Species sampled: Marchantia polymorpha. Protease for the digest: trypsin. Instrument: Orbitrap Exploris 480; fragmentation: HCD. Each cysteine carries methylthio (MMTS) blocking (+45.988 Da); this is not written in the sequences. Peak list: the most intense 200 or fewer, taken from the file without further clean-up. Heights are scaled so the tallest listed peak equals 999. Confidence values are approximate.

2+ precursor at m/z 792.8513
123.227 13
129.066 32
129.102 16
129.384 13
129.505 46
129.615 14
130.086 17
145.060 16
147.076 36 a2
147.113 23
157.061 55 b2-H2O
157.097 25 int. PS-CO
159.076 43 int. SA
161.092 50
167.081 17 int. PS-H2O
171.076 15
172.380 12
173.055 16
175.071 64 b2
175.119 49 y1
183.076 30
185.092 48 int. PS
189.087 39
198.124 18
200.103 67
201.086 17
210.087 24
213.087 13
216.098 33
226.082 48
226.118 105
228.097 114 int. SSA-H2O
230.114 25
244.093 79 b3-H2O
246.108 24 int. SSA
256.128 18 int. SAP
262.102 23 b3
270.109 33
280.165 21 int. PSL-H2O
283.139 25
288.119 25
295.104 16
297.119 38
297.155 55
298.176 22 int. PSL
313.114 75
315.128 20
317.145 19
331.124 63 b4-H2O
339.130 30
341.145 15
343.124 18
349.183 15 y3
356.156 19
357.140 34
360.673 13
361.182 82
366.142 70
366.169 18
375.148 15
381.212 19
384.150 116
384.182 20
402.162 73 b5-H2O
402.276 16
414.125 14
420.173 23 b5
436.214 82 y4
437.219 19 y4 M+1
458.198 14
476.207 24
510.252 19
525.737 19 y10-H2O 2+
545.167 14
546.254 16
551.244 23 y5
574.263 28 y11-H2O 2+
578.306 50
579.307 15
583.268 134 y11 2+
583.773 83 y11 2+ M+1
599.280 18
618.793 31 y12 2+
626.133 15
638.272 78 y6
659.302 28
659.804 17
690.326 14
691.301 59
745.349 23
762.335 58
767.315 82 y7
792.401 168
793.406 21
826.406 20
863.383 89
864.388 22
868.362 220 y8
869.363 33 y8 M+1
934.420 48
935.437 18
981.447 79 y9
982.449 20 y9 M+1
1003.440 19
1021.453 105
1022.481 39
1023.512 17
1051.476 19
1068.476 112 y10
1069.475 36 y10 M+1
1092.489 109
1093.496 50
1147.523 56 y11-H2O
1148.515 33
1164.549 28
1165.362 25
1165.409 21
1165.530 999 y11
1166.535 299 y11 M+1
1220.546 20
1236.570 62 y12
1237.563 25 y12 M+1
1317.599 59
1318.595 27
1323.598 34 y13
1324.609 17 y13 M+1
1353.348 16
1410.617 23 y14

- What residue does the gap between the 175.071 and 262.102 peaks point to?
  Subtraction gives 87.031, which matches the residue mass of serine (S) (87.032).

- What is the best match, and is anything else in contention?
  1) SSSSAPSLTESN[Deamidated]SSSR (confident)

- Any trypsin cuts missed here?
  Zero missed sites.

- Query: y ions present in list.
  y1, y3, y4, y5, y6, y7, y8, y9, y10, y11, y12, y13 and y14.

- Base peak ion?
  m/z 1165.530 is assigned as y11, that is, the last 11 residues (PSLTESNSSSR), charge 1+.